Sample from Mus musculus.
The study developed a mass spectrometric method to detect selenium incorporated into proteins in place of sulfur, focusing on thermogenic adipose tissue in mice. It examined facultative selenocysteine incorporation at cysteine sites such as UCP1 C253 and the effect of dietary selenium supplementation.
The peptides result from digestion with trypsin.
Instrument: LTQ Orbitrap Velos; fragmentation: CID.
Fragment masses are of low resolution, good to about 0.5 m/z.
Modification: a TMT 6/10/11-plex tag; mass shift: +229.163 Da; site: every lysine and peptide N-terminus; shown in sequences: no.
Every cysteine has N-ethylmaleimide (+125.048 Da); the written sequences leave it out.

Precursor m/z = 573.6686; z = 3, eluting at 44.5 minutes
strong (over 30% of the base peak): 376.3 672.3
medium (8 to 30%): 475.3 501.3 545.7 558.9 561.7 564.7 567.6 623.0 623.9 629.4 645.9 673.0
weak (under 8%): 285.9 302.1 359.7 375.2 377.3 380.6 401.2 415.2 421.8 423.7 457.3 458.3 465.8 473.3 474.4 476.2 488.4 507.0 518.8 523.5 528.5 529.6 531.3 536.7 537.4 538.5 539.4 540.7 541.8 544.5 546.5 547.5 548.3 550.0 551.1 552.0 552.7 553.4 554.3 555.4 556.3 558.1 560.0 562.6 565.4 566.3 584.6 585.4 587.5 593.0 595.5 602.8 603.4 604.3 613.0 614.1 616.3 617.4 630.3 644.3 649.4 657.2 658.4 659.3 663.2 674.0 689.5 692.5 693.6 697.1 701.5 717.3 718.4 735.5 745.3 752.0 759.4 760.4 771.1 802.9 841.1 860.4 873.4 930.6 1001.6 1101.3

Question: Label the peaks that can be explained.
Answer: 376.3 (y(1) +K) | 475.3 (y(2) +V) | 603.4 (y(3) +Q) | 718.4 (y(4) +D) | 545.7 (y(8)^2) | 528.5 (b(3) +ANI) | 629.4 (b(4) +T) | 873.4 (b(6) +PF) | 930.6 (b(7) +G) | 1001.6 (b(8) +A) | 501.3 (b(8)^2) | 558.9 (b(9)^2 +D) | 623.0 (b(10)^2 +Q) | 672.3 (b(11)^2 +V) | 567.6 (p-18^3) | 377.3 (y(1)+i) | 476.2 (y(2)+i) | 604.3 (y(3)+i) | 630.3 (b(4)+i)

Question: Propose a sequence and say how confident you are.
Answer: ANITPFGADQVK (secure)

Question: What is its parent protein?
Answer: Solute carrier family 15 member 4 (Slc15a4, Q91W98), residues 176 to 187.

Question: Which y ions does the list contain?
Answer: y1, y2, y3, y4 and y8.

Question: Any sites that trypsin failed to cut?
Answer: No.